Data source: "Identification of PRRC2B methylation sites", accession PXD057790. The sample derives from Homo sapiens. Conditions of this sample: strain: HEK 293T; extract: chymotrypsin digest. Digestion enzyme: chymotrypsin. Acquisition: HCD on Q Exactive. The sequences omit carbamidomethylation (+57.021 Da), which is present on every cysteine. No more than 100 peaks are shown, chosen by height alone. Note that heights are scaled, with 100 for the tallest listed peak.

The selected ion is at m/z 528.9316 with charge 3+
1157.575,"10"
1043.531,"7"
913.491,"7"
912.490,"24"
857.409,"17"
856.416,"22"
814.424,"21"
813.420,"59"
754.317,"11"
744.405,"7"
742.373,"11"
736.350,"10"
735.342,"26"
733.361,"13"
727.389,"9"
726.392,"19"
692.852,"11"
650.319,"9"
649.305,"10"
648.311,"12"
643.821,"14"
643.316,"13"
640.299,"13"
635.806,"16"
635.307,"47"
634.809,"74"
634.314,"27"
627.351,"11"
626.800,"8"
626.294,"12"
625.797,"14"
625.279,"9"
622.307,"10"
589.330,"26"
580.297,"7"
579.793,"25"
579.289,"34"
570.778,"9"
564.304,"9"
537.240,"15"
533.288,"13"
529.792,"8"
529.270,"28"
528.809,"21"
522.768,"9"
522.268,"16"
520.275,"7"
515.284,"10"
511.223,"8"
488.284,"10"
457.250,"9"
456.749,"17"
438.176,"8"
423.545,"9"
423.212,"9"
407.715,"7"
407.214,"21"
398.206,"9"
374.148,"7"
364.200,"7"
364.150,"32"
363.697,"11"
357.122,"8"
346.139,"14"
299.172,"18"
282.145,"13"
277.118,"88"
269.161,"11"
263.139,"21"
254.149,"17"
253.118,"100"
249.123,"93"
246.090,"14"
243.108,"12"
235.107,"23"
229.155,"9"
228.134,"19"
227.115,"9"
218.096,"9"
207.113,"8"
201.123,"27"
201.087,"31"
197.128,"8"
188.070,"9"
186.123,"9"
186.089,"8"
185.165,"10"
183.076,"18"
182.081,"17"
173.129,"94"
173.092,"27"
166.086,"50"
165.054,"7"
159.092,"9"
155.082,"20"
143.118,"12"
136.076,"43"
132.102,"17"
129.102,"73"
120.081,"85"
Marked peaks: 132.10 y1, 488.28 y4, 589.33 y5, 726.39 y6, 363.70 y6 2+, 813.42 y7, 407.21 y7 2+, 912.49 y8, 456.75 y8 2+, 1043.53 y9, 522.27 y9 2+, 1157.58 y10, 579.29 y10 2+, 643.32 y11 2+, 692.85 y12 2+, 201.09 b2, 398.21 y7-H2O 2+, 570.78 y10-NH3 2+, 634.31 y11-H2O 2+, 634.81 y11-NH3 2+, 183.08 b2-H2O, 282.15 b3-H2O, 173.09 a2, 299.17 int AVQ, 374.15 int QNM, 364.20 y6 2+ isotope, 407.72 y7 2+ isotope, 457.25 y8 2+ isotope, 522.77 y9 2+ isotope, 579.79 y10 2+ isotope, 580.30 y10 2+ 2nd isotope, 635.31 y11-NH3 2+ isotope, 635.81 y11-NH3 2+ 2nd isotope, 643.82 y11 2+ isotope, 727.39 y6 isotope, 814.42 y7 isotope, 913.49 y8 isotope
Sequence: EAVQNMVSHTERAL, probability 0.99
Mods: none | Elemental formula: C65H109N21O23S | Calculated monoisotopic mass: 1583.7726 Da | Precursor mass error: +0.2 ppm | Cleavages seen: 10 of 13 | Source protein: Interleukin enhancer-binding factor 3 (ILF3, Q12906) | Location: 29-42 | Organism: Homo sapiens | Observed mass: 1583.773 Da